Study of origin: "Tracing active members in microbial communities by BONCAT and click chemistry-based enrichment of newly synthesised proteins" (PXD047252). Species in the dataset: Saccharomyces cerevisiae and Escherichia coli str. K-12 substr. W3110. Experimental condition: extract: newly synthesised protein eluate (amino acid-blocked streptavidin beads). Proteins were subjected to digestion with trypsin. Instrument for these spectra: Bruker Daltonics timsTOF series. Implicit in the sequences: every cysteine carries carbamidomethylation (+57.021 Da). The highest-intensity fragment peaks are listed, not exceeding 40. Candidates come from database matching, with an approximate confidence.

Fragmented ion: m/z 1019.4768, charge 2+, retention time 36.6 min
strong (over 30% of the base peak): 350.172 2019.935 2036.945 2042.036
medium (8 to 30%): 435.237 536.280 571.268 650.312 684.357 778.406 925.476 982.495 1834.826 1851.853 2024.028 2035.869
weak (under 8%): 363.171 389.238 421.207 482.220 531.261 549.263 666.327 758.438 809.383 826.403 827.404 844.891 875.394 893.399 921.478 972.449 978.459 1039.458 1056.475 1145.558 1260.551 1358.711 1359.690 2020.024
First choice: SVYAQTNEYGFLETPYR, probability 0.99
PTMs: none | Calculated monoisotopic mass: 2036.9480 Da | Share of listed intensity explained: 39% | Bond coverage: 11 of 16 | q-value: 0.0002 | Species: Escherichia coli
Peak assignments: b3 = 350.172 | b4 = 421.207 | y3 = 435.237 | b5-H2O = 531.261 | y4 = 536.280 | b5 = 549.263 | b6 = 650.312 | y6 = 778.406 | y13++ = 809.383 | y14++ = 844.891 | b8-H2O = 875.394 | b8 = 893.399 | y7 = 925.476 | y8 = 982.495 | y9 = 1145.558 | b11 = 1260.551 | y15-NH3 = 1834.826 | y15 = 1851.853